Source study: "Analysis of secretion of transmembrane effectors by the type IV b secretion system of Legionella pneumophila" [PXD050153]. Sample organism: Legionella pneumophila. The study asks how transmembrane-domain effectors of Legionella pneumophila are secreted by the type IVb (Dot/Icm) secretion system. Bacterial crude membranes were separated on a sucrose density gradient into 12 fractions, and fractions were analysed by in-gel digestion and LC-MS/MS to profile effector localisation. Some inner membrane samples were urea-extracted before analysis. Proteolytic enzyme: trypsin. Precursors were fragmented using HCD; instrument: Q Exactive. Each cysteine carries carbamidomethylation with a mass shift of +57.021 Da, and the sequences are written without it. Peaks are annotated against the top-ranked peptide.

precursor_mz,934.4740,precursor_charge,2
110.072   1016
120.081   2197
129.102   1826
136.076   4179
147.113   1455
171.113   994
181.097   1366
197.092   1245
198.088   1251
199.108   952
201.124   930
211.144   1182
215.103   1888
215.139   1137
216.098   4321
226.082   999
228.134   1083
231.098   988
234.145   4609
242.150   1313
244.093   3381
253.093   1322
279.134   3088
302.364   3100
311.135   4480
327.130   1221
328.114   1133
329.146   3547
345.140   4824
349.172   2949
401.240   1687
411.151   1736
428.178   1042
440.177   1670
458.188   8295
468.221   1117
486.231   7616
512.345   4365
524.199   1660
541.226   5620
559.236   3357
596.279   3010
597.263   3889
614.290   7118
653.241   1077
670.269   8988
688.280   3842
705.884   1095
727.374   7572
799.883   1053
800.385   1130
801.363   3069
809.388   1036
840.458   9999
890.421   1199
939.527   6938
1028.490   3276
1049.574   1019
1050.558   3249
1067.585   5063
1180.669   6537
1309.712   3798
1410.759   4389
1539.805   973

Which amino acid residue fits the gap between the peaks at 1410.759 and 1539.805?
A difference of 129.046 is observed; it matches glutamate (E), residue mass 129.043.

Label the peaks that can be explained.
147.113 y1, 234.145 y2, 349.172 y3, 486.231 y4, 614.290 y5, 727.374 y6, 840.458 y7, 939.527 y8, 1067.585 y9, 1180.669 y10, 1309.712 y11, 1410.759 y12, 705.884 y12^2, 1539.805 y13, 215.103 b2, 329.146 b3, 458.188 b4, 559.236 b5, 688.280 b6, 801.363 b7, 1028.490 b9, 129.102 y1-H2O, 468.221 y4-H2O, 596.279 y5-H2O, 597.263 y5-NH3, 1049.574 y9-H2O, 1050.558 y9-NH3, 197.092 b2-H2O, 311.135 b3-H2O, 440.177 b4-H2O, 541.226 b5-H2O, 670.269 b6-H2O, 809.388 b14-NH3^2, 198.088 int TN-H2O, 216.098 int TN, 226.082 int NE-H2O, 228.134 int QV, 231.098 int ET, 242.150 int LQ, 244.093 int NE, 253.093 int HD, 327.130 int TNE-H2O, 345.140 int TNE, 110.072 immonium H

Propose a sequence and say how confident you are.
* (ac)-ATNETELQVLIQHDSK	99%

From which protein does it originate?
Uncharacterized protein (C3928_11695, A0A2S6EX11), residues 2 to 17; it is shared, with other genes numbering 5.

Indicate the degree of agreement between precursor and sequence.
Calc. m/z 934.4734, error +0.6 ppm.